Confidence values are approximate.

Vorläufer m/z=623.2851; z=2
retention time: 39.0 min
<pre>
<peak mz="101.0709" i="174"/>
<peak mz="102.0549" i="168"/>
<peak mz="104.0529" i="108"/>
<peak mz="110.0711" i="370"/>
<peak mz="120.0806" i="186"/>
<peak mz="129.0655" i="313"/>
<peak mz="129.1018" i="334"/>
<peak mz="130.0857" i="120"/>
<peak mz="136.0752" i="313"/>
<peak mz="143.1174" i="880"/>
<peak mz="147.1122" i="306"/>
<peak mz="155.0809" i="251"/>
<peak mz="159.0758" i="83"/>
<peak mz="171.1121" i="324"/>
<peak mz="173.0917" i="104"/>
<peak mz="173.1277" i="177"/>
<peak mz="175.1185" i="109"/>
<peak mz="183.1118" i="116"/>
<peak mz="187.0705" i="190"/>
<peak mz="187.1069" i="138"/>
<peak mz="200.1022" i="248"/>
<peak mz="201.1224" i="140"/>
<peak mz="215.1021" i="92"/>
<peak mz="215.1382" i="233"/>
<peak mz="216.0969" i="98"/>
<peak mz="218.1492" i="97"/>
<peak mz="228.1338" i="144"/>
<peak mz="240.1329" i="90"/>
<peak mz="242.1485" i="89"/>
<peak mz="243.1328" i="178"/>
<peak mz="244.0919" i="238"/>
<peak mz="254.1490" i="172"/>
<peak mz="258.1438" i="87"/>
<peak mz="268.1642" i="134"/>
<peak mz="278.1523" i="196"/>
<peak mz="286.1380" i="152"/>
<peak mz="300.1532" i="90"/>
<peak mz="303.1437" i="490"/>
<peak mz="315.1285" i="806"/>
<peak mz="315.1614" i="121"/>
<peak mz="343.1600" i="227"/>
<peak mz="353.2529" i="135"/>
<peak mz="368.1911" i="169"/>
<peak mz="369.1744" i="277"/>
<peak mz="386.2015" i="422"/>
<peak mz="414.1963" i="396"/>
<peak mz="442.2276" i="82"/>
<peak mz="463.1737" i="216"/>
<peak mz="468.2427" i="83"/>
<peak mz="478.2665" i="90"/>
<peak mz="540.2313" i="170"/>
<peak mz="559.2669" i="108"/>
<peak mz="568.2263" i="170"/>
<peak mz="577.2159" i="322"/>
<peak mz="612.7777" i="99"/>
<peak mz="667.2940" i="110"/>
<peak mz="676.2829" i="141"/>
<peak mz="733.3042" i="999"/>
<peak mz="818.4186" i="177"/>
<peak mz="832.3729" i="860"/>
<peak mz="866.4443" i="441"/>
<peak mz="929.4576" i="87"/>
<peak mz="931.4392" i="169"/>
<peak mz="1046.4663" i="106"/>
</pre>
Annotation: 303.1437 [y2], 463.1737 [y3], 577.2159 [y4], 676.2829 [y5], 733.3042 [y6], 832.3729 [y7], 931.4392 [y8], 1046.4663 [y9], 129.0655 [b2], 200.1022 [b3], 315.1285 [b4], 414.1963 [b5], 101.0709 [a2], 386.2015 [a5], 159.0758 [internal AD-CO], 187.0705 [internal AD], 187.1069 [internal DV-CO], 215.1021 [internal DV], 244.0919 [internal GAD], 286.1380 [internal ADV], 343.1600 [internal GADV], 110.0711 [immonium H], 120.0806 [immonium F]
Shortlist:
1. AGADVVGVNC(cam)HF - 99%
Chemical formula: C53H80N16O17S | Monoisotopic mass: 1244.5608 Da | From protein: Betaine--homocysteine S-methyltransferase 1-like (LOC116294619, A0A6P8HSE7) | Position in protein: 202-213 | Measured neutral mass: 1244.556 Da | Cleavage: one end was not made by the enzyme

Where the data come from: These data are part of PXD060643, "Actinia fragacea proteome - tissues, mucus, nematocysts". Taxon: Actinia fragacea. Digestion was done with trypsin. Data were collected with HCD fragmentation on Q Exactive HF.